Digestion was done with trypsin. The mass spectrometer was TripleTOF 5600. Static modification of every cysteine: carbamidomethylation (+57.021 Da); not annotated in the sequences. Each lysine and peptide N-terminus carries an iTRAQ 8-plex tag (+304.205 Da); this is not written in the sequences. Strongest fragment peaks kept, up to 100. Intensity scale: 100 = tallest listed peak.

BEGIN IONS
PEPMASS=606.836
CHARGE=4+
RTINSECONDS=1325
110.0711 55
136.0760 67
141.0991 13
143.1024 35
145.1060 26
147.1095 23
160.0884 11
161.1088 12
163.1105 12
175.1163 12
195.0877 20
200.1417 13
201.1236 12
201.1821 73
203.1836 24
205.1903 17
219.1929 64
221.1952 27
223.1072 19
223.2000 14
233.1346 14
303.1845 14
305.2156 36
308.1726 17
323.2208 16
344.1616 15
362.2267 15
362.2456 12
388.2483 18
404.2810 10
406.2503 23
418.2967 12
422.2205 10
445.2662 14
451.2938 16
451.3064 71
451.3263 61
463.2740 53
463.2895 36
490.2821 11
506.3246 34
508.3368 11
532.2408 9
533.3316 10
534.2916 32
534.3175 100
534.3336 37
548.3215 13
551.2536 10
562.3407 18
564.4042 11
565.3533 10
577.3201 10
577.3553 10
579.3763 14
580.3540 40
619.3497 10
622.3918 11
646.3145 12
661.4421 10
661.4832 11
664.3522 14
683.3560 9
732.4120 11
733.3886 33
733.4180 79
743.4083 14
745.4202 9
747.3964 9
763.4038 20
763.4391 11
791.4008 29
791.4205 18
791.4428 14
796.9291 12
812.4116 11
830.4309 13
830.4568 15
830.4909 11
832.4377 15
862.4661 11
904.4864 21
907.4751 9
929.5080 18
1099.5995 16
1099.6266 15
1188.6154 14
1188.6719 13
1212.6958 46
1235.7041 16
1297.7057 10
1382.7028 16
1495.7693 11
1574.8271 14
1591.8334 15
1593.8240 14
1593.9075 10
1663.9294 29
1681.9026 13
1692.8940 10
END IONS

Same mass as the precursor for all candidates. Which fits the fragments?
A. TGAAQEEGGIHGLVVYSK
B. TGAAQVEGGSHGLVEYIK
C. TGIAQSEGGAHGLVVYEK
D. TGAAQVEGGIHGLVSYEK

TGAAQVEGGIHGLVSYEK, choice D. b and y ion matches: 6 for A, 7 for B, 4 for C and 12 for D.

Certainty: 99%
Explained peaks: 110.0711 (imm(H)) | 136.0760 (imm(Y)) | 308.1726 (int. GIH) | 445.2662 (b2-H2O) | 451.3263 (y1) | 463.2895 (b2) | 506.3246 (a3) | 534.3175 (b3) | 562.3407 (y2-H2O) | 580.3540 (y2) | 683.3560 (b12-NH3²⁺) | 732.4120 (y11²⁺) | 733.4180 (b5) | 796.9291 (y12²⁺) | 830.4568 (y4) | 929.5080 (y5) | 1099.6266 (y7) | 1188.6719 (b10) | 1574.8271 (y12-H2O) | 1663.9294 (b15-H2O) | 1681.9026 (b15)